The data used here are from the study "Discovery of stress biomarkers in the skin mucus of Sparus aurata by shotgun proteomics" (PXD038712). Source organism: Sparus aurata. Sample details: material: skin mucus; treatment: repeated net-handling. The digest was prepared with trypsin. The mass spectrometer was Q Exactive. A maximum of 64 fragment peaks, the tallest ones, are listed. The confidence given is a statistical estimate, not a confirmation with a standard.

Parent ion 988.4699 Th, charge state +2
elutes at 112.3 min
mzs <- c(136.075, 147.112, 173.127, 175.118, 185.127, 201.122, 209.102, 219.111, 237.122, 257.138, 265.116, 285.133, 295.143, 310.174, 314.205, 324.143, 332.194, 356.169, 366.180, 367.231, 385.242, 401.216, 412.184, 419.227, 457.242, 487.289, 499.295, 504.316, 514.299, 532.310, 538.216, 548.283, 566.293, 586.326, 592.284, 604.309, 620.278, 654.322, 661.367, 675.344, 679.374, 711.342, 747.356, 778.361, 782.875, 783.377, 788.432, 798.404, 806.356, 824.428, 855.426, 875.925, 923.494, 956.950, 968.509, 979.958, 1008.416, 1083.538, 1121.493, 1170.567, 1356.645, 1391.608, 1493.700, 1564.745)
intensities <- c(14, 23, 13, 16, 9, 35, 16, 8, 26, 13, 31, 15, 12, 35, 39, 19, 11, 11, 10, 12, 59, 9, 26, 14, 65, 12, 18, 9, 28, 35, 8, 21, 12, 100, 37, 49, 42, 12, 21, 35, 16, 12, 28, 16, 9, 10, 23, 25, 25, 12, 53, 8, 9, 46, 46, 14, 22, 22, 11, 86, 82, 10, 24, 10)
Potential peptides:
- TYFAHWSDLGPDSPQVR, very strong, 99%
Elemental formula: C90H126N24O27
Calculated monoisotopic mass: 1974.9224 Da
Matched intensity: 52%
Bond coverage: 12 of 16
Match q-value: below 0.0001
Protein match: Alpha-2 globin (Q19LH2)
Neutral mass: 1974.925 Da
Stretches of unproven order: T1-Y2, P11-D12, P14-V16
Peak identities: imm Y 136.075; y1+ 175.118; internal AH 209.102; internal FA 219.111; a2+ 237.122; b2+ 265.116; internal HW 324.143; internal FAH 356.169; b3+ 412.184; y4+ 499.295; y5+ 586.326; a5+ 592.284; b5+ 620.278; y13++ 747.356; a6+ 778.361; y14++ 782.875; y14++ M+1 783.377; y7+ 798.404; b6+ 806.356; y8+ 855.426; y9+ 968.509; b8+ 1008.416; y10+ 1083.538; b9+ 1121.493; y11+ 1170.567; y12+ 1356.645; y13+ 1493.700; y14+ 1564.745